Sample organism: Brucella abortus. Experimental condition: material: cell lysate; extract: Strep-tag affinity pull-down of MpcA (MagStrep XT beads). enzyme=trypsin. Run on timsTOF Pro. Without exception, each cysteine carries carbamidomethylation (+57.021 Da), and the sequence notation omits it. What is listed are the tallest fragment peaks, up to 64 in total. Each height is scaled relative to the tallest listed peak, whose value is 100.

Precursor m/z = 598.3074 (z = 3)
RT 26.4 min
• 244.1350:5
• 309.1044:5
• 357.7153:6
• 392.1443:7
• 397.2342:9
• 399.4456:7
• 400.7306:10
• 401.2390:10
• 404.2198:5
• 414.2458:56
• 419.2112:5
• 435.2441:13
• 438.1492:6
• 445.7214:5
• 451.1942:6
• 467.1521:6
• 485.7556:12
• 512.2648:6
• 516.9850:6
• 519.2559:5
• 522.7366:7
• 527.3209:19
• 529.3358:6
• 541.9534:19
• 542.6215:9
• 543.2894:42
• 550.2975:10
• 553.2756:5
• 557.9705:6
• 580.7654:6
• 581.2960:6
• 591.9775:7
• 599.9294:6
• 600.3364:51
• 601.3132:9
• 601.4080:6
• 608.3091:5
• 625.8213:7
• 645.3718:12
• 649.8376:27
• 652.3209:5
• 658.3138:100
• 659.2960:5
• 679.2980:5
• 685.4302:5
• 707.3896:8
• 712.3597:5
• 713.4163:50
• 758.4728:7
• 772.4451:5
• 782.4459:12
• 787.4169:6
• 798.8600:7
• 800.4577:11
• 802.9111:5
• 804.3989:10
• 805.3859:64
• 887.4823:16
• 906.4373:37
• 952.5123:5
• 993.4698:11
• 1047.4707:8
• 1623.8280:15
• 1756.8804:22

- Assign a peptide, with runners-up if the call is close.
  SVKGEVISSTFDEPAAR
Posterior probability: 0.99

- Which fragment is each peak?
  414.2458 [y4] | 543.2894 [y5] | 658.3138 [y6] | 805.3859 [y7] | 906.4373 [y8] | 993.4698 [y9] | 600.3364 [b6] | 713.4163 [b7] | 800.4577 [b8] | 400.7306 [b8^2] | 887.4823 [b9] | 625.8213 [b12^2] | 782.4459 [b8-18] | 435.2441 [b9-18^2] | 485.7556 [b10-18^2] | 685.4302 [a7] | 392.1443 [internal FDE]

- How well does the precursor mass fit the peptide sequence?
  Calculated m/z 598.3074 implies an error of 0.0 ppm.

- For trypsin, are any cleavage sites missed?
  1 left uncut: after K3.